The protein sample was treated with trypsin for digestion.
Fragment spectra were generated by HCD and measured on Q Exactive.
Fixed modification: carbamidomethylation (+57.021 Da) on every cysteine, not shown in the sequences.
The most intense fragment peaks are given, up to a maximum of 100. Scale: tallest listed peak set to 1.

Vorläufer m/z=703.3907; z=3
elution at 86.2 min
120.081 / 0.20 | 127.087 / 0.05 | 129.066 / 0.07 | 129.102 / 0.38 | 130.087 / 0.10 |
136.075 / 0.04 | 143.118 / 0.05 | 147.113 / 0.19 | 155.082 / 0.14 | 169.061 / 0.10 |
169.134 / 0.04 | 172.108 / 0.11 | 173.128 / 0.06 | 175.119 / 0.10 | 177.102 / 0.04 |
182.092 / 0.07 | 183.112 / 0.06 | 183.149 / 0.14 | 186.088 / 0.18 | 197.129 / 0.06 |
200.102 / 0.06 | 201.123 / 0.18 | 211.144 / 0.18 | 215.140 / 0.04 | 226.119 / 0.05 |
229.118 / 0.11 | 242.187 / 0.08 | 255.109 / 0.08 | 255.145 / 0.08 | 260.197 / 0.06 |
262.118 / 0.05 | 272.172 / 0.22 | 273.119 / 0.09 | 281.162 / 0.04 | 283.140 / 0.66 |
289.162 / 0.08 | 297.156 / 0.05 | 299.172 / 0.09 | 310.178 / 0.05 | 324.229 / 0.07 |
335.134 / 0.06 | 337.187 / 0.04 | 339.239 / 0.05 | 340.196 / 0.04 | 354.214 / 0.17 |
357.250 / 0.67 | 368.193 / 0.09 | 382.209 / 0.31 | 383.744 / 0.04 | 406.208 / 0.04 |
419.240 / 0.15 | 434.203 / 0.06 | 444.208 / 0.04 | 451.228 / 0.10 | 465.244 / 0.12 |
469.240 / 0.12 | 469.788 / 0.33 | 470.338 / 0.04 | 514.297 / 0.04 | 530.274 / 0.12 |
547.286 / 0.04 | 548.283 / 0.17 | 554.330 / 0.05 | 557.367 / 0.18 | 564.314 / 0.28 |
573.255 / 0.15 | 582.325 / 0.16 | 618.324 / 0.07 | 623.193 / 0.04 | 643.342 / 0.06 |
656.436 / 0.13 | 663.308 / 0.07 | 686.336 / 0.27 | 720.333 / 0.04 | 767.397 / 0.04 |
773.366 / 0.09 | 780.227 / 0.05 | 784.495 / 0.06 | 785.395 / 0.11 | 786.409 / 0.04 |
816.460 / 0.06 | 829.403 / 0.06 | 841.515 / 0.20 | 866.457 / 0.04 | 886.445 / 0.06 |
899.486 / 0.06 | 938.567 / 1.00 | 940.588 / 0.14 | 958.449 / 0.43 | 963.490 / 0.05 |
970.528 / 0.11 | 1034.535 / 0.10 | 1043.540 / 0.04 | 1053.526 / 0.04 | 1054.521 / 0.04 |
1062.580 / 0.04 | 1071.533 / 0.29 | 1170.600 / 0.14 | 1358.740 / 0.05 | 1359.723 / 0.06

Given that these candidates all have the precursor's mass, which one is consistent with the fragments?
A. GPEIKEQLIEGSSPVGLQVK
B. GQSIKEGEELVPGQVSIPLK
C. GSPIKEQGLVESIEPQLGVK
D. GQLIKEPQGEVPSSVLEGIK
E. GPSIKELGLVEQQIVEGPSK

B, i.e. GQSIKEGEELVPGQVSIPLK.

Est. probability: 0.99
Ions assigned: y1-H2O 129.102, y1-NH3 130.087, y1 147.113, b2-NH3 169.061, b2 186.088, y2-H2O 242.187, b3-H2O 255.109, y2 260.197, b3 273.119, int(PGQ) 283.140, int(IPL) 324.229, y3-H2O 339.239, y3 357.250, b4-H2O 368.193, int(VPGQ) 382.209, y7-H2O 2+ 383.744, int(KEGE) 444.208, int(PGQVS) 469.240, y9 2+ 469.788, y4 470.338, b5 514.297, y5 557.367, int(PGQVSI) 582.325, b6 643.342, y6 656.436, b15-H2O 2+ 767.397, y7 784.495, b8 829.403, y8 841.515, y9 938.567, b9 958.449, a10 1043.540, b10-H2O 1053.526, b10-H2O 13C 1054.521, b10 1071.533, b11 1170.600